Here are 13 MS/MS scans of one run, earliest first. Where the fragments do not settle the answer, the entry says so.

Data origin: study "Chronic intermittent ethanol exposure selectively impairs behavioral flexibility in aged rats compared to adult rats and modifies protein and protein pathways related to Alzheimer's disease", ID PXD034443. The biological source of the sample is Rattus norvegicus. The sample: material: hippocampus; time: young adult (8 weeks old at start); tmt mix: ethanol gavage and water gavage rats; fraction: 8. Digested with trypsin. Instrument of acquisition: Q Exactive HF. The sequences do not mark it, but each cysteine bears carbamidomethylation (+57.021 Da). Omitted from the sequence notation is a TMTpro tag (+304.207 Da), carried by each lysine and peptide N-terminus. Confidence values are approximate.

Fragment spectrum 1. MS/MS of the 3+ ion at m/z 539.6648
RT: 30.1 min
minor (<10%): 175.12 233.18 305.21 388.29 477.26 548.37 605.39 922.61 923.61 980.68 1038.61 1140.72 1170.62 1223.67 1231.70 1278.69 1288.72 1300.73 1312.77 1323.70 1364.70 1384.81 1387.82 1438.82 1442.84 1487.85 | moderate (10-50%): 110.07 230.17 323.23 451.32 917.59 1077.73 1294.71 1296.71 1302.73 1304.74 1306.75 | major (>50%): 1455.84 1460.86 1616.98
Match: GDKAGEK
Match confidence: highly likely
Intensity explained: 14%; Order taken from the database: G1-D2, K3-E6
Annotation:
- 451.32: y1
- 1140.72: y5
- 477.26: b2
- 1616.98: precursor
- 305.21: whole tag

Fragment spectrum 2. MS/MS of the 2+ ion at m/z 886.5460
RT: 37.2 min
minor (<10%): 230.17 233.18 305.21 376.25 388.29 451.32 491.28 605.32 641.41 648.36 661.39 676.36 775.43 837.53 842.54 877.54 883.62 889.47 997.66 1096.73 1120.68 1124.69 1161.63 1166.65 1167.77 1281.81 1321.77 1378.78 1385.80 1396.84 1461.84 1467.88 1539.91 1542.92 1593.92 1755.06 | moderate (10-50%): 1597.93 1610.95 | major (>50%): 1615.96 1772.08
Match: ADNAVNKK
Match confidence: almost certain
Intensity explained: 52%; Order taken from the database: none
Annotation:
- 451.32: y1
- 883.62: y2
- 997.66: y3
- 1096.73: y4
- 1167.77: y5
- 1281.81: y6
- 641.41: y6++
- 1396.84: y7
- 376.25: b1
- 491.28: b2
- 605.32: b3
- 676.36: b4
- 775.43: b5
- 889.47: b6
- 1321.77: b7
- 661.39: b7++
- 648.36: a4
- 877.54: precursor-H2O++
- 1772.08: precursor
- 305.21: whole tag

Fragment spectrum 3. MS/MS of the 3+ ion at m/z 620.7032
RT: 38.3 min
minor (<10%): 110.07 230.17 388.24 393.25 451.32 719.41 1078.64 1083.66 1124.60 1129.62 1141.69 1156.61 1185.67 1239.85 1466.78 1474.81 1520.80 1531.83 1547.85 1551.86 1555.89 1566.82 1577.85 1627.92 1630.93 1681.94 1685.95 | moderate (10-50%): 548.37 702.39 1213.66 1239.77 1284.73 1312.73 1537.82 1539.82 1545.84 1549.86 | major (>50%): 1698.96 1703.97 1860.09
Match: SNGRPPTAGAVPK
Match confidence: highly likely
Intensity explained: 38%; Order taken from the database: S1-R4, P5-A10
Annotation:
- 451.32: y1
- 548.37: y2
- 1141.69: y9
- 719.41: b4
- 1213.66: b10
- 1312.73: b11
- 702.39: b4-NH3
- 1185.67: a10
- 1284.73: a11
- 1860.09: precursor

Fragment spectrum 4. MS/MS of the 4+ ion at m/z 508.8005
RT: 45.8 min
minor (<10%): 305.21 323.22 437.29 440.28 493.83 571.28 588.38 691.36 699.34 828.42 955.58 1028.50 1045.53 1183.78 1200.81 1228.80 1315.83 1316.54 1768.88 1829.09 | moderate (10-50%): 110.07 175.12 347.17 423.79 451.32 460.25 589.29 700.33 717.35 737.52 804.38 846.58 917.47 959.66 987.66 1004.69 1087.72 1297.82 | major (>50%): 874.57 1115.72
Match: KHLQISQEIGDR
Match confidence: almost certain
Intensity explained: 82%; Order taken from the database: G10-D11
Annotation:
- 175.12: y1
- 347.17: y3
- 460.25: y4
- 589.29: y5
- 717.35: y6
- 804.38: y7
- 917.47: y8
- 1045.53: y9
- 737.52: b1
- 874.57: b2
- 987.66: b3
- 1115.72: b4
- 1228.80: b5
- 1315.83: b6
- 571.28: y5-H2O
- 699.34: y6-H2O
- 700.33: y6-NH3
- 1028.50: y9-NH3
- 1297.82: b6-H2O
- 846.58: a2
- 959.66: a3
- 1087.72: a4
- 1200.81: a5
- 110.07: H immonium
- 305.21: whole tag

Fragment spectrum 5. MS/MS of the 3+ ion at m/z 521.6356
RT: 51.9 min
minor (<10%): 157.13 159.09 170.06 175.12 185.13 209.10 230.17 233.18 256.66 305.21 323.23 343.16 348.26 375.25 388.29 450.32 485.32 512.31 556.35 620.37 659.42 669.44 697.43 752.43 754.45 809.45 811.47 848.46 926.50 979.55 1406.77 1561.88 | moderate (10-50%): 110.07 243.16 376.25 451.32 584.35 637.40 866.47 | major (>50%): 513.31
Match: AHALGGDWK
Match confidence: almost certain
Intensity explained: 89%; Order taken from the database: none
Annotation:
- 451.32: y1
- 637.40: y2
- 752.43: y3
- 809.45: y4
- 866.47: y5
- 979.55: y6
- 376.25: b1
- 513.31: b2
- 584.35: b3
- 697.43: b4
- 754.45: b5
- 811.47: b6
- 926.50: b7
- 620.37: y2-NH3
- 848.46: y5-H2O
- 348.26: a1
- 485.32: a2
- 556.35: a3
- 669.44: a4
- 157.13: int(AL-CO)
- 185.13: int(AL)
- 209.10: int(HA)
- 343.16: int(LGGD)
- 110.07: H immonium
- 159.09: W immonium
- 305.21: whole tag

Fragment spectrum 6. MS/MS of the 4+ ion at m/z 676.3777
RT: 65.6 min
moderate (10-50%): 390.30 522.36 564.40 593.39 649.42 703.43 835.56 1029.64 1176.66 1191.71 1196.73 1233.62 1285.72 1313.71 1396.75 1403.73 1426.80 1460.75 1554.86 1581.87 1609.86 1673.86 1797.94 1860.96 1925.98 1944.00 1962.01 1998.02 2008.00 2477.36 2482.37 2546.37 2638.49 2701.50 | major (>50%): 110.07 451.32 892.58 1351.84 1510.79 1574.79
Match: IM(ox)RPDDANVAGNVHGGTILK
Match confidence: highly likely
Intensity explained: 54%; Order taken from the database: I1-N8, V9-A10, G16-I18
Annotation:
- 451.32: y1
- 564.40: y2
- 835.56: y5
- 892.58: y6
- 1029.64: y7
- 1233.62: b8
- 1403.73: b10
- 1460.75: b11
- 1574.79: b12
- 1673.86: b13
- 703.43: b3-H2O
- 1396.75: b11-CH4SO
- 1510.79: b12-CH4SO
- 1609.86: b13-CH4SO
- 1860.96: b16-CH4SO
- 1962.01: b17-CH4SO
- 2008.00: b17-H2O
- 390.30: a1
- 110.07: H immonium

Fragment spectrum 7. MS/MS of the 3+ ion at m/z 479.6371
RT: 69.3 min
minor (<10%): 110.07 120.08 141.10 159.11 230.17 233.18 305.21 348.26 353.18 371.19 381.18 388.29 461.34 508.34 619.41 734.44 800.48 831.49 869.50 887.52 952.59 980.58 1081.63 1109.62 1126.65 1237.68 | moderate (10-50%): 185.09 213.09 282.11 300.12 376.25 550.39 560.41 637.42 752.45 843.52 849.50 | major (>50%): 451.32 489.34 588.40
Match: ALVPDSVK
Match confidence: almost certain
Intensity explained: 85%; Order taken from the database: none
Annotation:
- 451.32: y1
- 550.39: y2
- 637.42: y3
- 752.45: y4
- 849.50: y5
- 376.25: b1
- 489.34: b2
- 588.40: b3
- 800.48: b5
- 887.52: b6
- 619.41: y3-H2O
- 734.44: y4-H2O
- 831.49: y5-H2O
- 869.50: b6-H2O
- 348.26: a1
- 461.34: a2
- 560.41: a3
- 185.09: int(PD-CO)
- 213.09: int(PD)
- 282.11: int(PDS-H2O)
- 300.12: int(PDS)
- 305.21: whole tag

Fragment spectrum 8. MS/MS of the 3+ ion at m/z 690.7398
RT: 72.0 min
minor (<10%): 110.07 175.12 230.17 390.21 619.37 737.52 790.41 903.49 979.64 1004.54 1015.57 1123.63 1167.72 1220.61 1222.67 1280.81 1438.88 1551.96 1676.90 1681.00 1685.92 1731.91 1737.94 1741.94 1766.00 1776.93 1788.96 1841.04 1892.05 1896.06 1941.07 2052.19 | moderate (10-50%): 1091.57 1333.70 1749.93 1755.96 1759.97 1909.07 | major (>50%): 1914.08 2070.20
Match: KLESTLTGLEQSR
Match confidence: almost certain
Intensity explained: 35%; Order taken from the database: T7-G8, Q11-S12
Annotation:
- 175.12: y1
- 390.21: y3
- 790.41: y7
- 903.49: y8
- 1004.54: y9
- 1091.57: y10
- 1220.61: y11
- 1333.70: y12
- 737.52: b1
- 979.64: b3
- 1167.72: b5
- 1280.81: b6
- 1438.88: b8
- 1551.96: b9
- 1681.00: b10
- 2070.20: precursor

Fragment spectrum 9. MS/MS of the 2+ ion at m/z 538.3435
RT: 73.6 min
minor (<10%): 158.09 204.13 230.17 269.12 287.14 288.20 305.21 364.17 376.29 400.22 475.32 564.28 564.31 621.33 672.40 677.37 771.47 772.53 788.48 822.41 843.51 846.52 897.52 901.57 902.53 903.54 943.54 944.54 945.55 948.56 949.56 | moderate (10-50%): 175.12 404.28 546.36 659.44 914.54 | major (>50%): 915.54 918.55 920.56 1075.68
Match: VAALLER
Match confidence: almost certain
Intensity explained: 40%; Order taken from the database: none
Annotation:
- 175.12: y1
- 672.40: y6
- 404.28: b1
- 475.32: b2
- 546.36: b3
- 659.44: b4
- 772.53: b5
- 901.57: b6
- 158.09: y1-NH3
- 287.14: y2-NH3
- 400.22: y3-NH3
- 376.29: a1
- 1075.68: precursor
- 305.21: whole tag

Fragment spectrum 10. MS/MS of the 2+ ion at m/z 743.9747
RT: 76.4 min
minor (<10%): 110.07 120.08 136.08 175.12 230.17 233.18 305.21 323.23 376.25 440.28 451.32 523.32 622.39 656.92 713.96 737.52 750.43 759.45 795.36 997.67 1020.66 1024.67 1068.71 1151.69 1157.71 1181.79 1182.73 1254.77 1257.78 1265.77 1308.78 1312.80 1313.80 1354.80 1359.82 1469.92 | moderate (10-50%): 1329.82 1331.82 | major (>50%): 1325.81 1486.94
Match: KFLALMR
Match confidence: highly likely
Intensity explained: 41%; Order taken from the database: F2-L3
Annotation:
- 175.12: y1
- 750.43: y6
- 737.52: b1
- 997.67: b3
- 1068.71: b4
- 1181.79: b5
- 656.92: b6++
- 1486.94: precursor
- 120.08: F immonium
- 305.21: whole tag

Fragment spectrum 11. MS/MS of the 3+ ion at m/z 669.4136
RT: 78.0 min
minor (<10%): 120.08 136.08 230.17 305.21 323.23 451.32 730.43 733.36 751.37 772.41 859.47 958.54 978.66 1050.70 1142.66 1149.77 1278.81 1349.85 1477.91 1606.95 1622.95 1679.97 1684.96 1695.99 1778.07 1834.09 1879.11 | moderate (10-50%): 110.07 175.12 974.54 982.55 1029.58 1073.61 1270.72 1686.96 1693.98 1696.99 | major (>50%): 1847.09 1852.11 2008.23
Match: KQIAVEAQEILR
Match confidence: about even
Annotation:
- 175.12: y1
- 978.66: b3
- 730.43: b8-NH3++
- 305.21: whole tag

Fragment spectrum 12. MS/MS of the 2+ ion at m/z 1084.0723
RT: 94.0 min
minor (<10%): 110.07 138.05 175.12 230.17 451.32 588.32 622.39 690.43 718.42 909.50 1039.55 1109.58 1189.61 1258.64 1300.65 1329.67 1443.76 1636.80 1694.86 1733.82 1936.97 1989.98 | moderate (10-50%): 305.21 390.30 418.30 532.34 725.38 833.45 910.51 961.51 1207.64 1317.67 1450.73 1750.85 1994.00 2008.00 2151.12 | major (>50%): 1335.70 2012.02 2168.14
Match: INWDQPAEAIHNWIR
Match confidence: almost certain
Intensity explained: 33%; Order taken from the database: A7-E8, N12-I14
Annotation:
- 175.12: y1
- 588.32: y4
- 725.38: y5
- 909.50: y7
- 1109.58: y9
- 418.30: b1
- 532.34: b2
- 718.42: b3
- 833.45: b4
- 961.51: b5
- 1258.64: b8
- 1329.67: b9
- 1189.61: y10-NH3
- 1317.67: y11-NH3
- 390.30: a1
- 690.43: a3
- 110.07: H immonium
- 305.21: whole tag

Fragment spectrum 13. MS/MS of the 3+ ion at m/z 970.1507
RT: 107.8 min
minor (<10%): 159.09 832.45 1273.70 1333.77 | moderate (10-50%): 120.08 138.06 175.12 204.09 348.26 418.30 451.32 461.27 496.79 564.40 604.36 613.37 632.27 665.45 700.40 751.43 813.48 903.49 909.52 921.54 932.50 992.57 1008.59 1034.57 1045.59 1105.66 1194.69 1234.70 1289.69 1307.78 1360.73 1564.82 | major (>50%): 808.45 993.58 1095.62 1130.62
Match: GVDLDQLLDMSYEQLM(ox)QLYSAR
Match confidence: about even
Runners-up: GVDLDQLLDM(ox)SYEQLMQLYSAR [less likely]
Same sequence; the site is what is uncertain.
Annotation for the leading candidate:
- 175.12: y1
- 932.50: b6
- 1045.59: b7
- 1273.70: b9